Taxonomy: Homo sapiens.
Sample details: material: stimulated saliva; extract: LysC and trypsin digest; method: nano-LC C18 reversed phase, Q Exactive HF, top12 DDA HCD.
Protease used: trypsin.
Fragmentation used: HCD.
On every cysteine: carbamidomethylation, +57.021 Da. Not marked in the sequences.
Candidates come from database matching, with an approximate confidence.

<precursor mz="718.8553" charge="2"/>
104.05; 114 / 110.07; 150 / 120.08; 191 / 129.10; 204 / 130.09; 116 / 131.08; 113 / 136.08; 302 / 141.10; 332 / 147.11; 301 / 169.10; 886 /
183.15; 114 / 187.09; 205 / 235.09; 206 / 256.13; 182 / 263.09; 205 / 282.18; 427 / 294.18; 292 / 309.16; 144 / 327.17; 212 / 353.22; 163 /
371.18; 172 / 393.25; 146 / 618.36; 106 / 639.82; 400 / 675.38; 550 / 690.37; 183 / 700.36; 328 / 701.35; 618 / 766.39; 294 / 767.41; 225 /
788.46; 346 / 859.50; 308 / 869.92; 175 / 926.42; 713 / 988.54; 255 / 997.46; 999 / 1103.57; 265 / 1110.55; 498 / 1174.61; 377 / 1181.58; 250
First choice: SAPALACGNAMVFK, probability 99%
Chemical formula: C62H101N17O18S2
Monoisotopic mass: 1435.6952 Da
Bonds covered: 9 of 13
From protein: 4-trimethylaminobutyraldehyde dehydrogenase (ALDH9A1, P49189)
Taxon: Homo sapiens
Identified fragments: y9 997.46, int(AP) 169.10, y8 926.42, y10 1110.55, int(PAL) 282.18, y12++ 639.82, int(AP-CO) 141.10, y1 147.11, y7 766.39, y2 294.18, y11 1181.58, b4 327.17, y1-H2O 129.10, imm F 120.08, b3 256.13, int(APAL) 353.22, y3 393.25, b4-H2O 309.16, y1-NH3 130.09, imm M 104.05, a2 131.08